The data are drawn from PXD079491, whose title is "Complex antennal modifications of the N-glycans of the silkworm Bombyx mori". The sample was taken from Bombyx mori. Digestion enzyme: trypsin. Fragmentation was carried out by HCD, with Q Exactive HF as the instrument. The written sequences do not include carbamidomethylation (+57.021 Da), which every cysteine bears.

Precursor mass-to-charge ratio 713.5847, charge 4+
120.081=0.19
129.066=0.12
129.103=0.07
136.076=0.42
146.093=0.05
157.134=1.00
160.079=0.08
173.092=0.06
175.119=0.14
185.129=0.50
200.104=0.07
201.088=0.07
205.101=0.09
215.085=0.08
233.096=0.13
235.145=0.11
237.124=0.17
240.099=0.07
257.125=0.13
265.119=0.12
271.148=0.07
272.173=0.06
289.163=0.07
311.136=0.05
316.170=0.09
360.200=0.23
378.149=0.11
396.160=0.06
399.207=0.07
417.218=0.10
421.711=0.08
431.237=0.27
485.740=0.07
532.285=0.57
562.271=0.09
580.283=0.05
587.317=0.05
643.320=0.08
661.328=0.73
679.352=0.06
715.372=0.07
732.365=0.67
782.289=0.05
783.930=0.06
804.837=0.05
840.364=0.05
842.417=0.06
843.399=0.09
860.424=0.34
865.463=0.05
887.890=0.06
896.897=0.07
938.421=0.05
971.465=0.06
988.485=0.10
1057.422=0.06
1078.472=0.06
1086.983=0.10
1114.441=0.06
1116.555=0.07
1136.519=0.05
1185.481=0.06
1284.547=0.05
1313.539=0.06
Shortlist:
- AIMTYVSCYYHAFQGAQQAETAANR, confident, 99%
Modified residues: only the fixed ones | Calculated mass: 2850.2854 Da | Bond coverage: 15 of 24 | Source protein: Alpha-actinin, sarcomeric (A0A8R1WIL6) | Organism: Bombyx mori | Neutral mass: 2850.310 Da | Residues whose order the peaks leave open: A1-I2, S7-G15
Labelled peaks: 120.081: immonium F, 129.066: internal GA, 136.076: immonium Y, 157.134: a2, 173.092: internal TA, 175.119: y1, 185.129: b2, 200.104: internal AQ, 201.088: internal AE, 205.101: internal MT-28, 215.085: internal MT-18, 233.096: internal MT, 237.124: internal TY-28, 257.125: internal QQ, 265.119: internal TY, 289.163: y2, 316.170: b3, 360.200: y3, 378.149: internal MTY-18, 396.160: internal MTY, 399.207: b4-18, 417.218: b4, 421.711: y8-18^2+, 431.237: y4, 485.740: y9-18^2+, 532.285: y5, 562.271: b5-18, 580.283: b5, 643.320: y6-18, 661.328: y6, 679.352: b6, 732.365: y7, 842.417: y8-18, 843.399: y8-17, 860.424: y8, 887.890: b15-18^2+, 896.897: b15^2+, 971.465: y9-17, 988.485: y9, 1078.472: y19-17^2+, 1086.983: y19^2+, 1136.519: y20^2+